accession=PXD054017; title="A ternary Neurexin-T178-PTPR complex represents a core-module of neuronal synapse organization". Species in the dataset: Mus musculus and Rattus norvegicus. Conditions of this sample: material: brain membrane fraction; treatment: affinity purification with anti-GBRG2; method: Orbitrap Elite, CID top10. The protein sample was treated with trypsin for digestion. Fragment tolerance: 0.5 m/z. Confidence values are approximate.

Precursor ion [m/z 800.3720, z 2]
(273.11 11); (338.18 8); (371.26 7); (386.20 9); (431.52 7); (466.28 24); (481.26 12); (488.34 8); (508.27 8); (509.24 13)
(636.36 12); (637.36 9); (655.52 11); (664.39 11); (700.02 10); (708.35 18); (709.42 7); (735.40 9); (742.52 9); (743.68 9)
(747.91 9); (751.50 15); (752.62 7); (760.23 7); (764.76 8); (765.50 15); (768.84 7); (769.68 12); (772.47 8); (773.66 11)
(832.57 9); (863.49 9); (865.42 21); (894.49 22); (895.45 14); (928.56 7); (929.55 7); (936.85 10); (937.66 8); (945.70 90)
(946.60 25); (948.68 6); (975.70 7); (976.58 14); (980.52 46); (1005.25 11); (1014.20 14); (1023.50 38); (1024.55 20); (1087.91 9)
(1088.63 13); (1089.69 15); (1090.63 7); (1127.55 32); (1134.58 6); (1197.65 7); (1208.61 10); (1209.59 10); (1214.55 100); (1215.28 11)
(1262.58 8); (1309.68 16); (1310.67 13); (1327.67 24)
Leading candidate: NSAISFDNS(fo)GIQYR 0.90
Modified residues: formylation on S9
Chemical formula: C68H102N20O25
Monoisotopic mass: 1598.7325 Da
Precursor mass error: -1.9 ppm
Matched intensity: 41%
Bond coverage: 11 of 13
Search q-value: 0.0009
Precursor neutral mass: 1598.729 Da
Interpreted peaks:
(273.11 11) = b_3; (338.18 8) = y_2; (371.26 7) = unknown; (386.20 9) = b_4; (431.52 7) = unknown; (466.28 24) = y_3; (481.26 12) = unknown; (488.34 8) = unknown; (508.27 8) = unknown; (509.24 13) = unknown
(636.36 12) = y_5; (637.36 9) = unknown; (655.52 11) = y_11-H2O^2+; (664.39 11) = y_11^2+; (700.02 10) = y_12^2+; (708.35 18) = unknown; (709.42 7) = unknown; (735.40 9) = b_7; (742.52 9) = unknown; (743.68 9) = y_13^2+
(747.91 9) = unknown; (751.50 15) = y_6; (752.62 7) = y_6 isotope; (760.23 7) = unknown; (764.76 8) = unknown; (765.50 15) = unknown; (768.84 7) = unknown; (769.68 12) = unknown; (772.47 8) = unknown; (773.66 11) = unknown
(832.57 9) = unknown; (863.49 9) = unknown; (865.42 21) = y_7; (894.49 22) = unknown; (895.45 14) = unknown; (928.56 7) = unknown; (929.55 7) = unknown; (936.85 10) = unknown; (937.66 8) = unknown; (945.70 90) = unknown
(946.60 25) = unknown; (948.68 6) = unknown; (975.70 7) = unknown; (976.58 14) = unknown; (980.52 46) = y_8; (1005.25 11) = unknown; (1014.20 14) = unknown; (1023.50 38) = unknown; (1024.55 20) = unknown; (1087.91 9) = unknown
(1088.63 13) = unknown; (1089.69 15) = unknown; (1090.63 7) = unknown; (1127.55 32) = y_9; (1134.58 6) = b_11; (1197.65 7) = y_10-NH3; (1208.61 10) = unknown; (1209.59 10) = unknown; (1214.55 100) = y_10; (1215.28 11) = unknown
(1262.58 8) = b_12; (1309.68 16) = y_11-H2O; (1310.67 13) = unknown; (1327.67 24) = y_11